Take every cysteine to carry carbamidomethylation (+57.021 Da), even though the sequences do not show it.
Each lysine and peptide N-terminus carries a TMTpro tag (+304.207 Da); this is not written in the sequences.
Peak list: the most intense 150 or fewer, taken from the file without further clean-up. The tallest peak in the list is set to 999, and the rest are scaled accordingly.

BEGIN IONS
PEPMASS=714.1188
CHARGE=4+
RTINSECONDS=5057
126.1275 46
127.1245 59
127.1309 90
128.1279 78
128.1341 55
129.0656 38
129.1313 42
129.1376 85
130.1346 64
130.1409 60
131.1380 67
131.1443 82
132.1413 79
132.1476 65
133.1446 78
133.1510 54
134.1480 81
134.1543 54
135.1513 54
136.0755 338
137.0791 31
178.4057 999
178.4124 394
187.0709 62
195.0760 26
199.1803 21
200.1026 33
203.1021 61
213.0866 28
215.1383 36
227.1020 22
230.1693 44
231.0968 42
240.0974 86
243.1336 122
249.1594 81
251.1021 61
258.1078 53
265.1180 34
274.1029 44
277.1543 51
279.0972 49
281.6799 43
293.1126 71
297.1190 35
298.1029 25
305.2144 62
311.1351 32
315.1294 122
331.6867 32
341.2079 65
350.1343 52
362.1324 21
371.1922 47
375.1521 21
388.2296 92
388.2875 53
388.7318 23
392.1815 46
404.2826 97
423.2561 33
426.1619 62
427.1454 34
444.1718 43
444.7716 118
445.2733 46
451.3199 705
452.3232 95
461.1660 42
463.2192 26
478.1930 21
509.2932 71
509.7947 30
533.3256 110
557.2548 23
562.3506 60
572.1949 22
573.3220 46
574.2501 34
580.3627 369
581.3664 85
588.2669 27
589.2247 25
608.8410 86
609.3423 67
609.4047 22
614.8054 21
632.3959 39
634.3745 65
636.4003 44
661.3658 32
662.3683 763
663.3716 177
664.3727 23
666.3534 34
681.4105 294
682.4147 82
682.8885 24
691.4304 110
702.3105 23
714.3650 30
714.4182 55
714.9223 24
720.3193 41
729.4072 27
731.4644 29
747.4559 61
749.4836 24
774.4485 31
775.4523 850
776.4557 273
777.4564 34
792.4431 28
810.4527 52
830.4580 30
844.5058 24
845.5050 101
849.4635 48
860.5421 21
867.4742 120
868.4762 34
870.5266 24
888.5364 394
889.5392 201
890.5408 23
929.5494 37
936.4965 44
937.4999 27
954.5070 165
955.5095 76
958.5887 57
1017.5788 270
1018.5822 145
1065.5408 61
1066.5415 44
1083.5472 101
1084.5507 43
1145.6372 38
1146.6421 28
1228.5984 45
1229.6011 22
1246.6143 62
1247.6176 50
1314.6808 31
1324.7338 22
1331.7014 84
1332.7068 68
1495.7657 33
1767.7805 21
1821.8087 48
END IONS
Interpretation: VEEILEQADYLYESGETEK, probability 99%
Mods: only the fixed ones; Elemental formula: C114[13C]14H199N23[15N]4O45; Error: -0.1 ppm; Share of listed intensity explained: 73%; Bonds covered: 16 of 18; From protein: Regulator of microtubule dynamics protein 1 (RMDN1, Q96DB5); Neutral mass: 2852.446 Da
Fragment assignments: 126.1275 -> reporter ion, 127.1245 -> reporter ion, 127.1309 -> reporter ion, 128.1279 -> reporter ion, 128.1341 -> reporter ion, 129.1313 -> reporter ion, 129.1376 -> reporter ion, 130.1346 -> reporter ion, 130.1409 -> reporter ion, 131.1380 -> reporter ion, 131.1443 -> reporter ion, 132.1413 -> reporter ion, 132.1476 -> reporter ion, 133.1446 -> reporter ion, 133.1510 -> reporter ion, 134.1480 -> reporter ion, 134.1543 -> reporter ion, 135.1513 -> reporter ion, 136.0755 -> Imm-Y, 137.0791 -> Imm-Y M+1, 187.0709 -> int(AD), 200.1026 -> int(QA), 203.1021 -> int(ET-CO), 213.0866 -> int(ET-H2O), 215.1383 -> int(EI-CO), 231.0968 -> int(ET), 240.0974 -> int(EQ-H2O), 243.1336 -> int(EI), 249.1594 -> int(YL-CO), 251.1021 -> int(DY-CO), 258.1078 -> int(EQ), 265.1180 -> int(YE-CO), 274.1029 -> int(ESG), 277.1543 -> int(YL), 279.0972 -> int(DY), 281.6799 -> y(2)-H2O^2, 293.1126 -> int(YE), 305.2144 -> cleaved tag, 315.1294 -> int(QAD), 341.2079 -> y(3)^2, 350.1343 -> int(ADY), 371.1922 -> int(LEQ), 375.1521 -> int(SGET), 392.1815 -> int(DYL), 404.2826 -> b(1), 444.1718 -> int(EQAD), 451.3199 -> y(1), 452.3232 -> y(1) M+1, 463.2192 -> int(ADYL), 478.1930 -> int(QADY), 533.3256 -> b(2), 562.3506 -> y(2)-H2O, 580.3627 -> y(2), 581.3664 -> y(2) M+1, 614.8054 -> y(8)-H2O^2, 634.3745 -> a(3), 662.3683 -> b(3), 663.3716 -> b(3) M+1, 664.3727 -> b(3) M+2, 681.4105 -> y(3), 682.4147 -> y(3) M+1, 747.4559 -> a(4), 775.4523 -> b(4), 776.4557 -> b(4) M+1, 777.4564 -> b(4) M+2, 792.4431 -> y(4)-H2O, 810.4527 -> y(4), 849.4635 -> y(5)-H2O, 860.5421 -> a(5), 867.4742 -> y(5), 868.4762 -> y(5) M+1, 870.5266 -> b(5)-H2O, 888.5364 -> b(5), 889.5392 -> b(5) M+1, 890.5408 -> b(5) M+2, 936.4965 -> y(6)-H2O, 937.4999 -> y(6)-H2O M+1, 954.5070 -> y(6), 955.5095 -> y(6) M+1, 1017.5788 -> b(6), 1018.5822 -> b(6) M+1, 1065.5408 -> y(7)-H2O, 1066.5415 -> y(7)-H2O M+1, 1083.5472 -> y(7), 1084.5507 -> y(7) M+1, 1145.6372 -> b(7), 1146.6421 -> b(7) M+1, 1228.5984 -> y(8)-H2O, 1229.6011 -> y(8)-H2O M+1, 1246.6143 -> y(8), 1247.6176 -> y(8) M+1, 1314.6808 -> b(9)-NH3, 1331.7014 -> b(9), 1332.7068 -> b(9) M+1

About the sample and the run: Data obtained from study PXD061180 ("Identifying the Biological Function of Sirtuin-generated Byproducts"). Taxonomy: Homo sapiens. The sample: strain: HCT116; material: cell lysate; extract: soluble fraction after 48-58 °C heat gradient; multiplexed treatments: water control, O-acetyl-ADP-ribose, ADP-ribose, nicotinamide, NAD, AMP (1 mM each). Cleavage enzyme: trypsin. The measurements used Orbitrap Fusion Lumos as the mass spectrometer and HCD for fragmentation.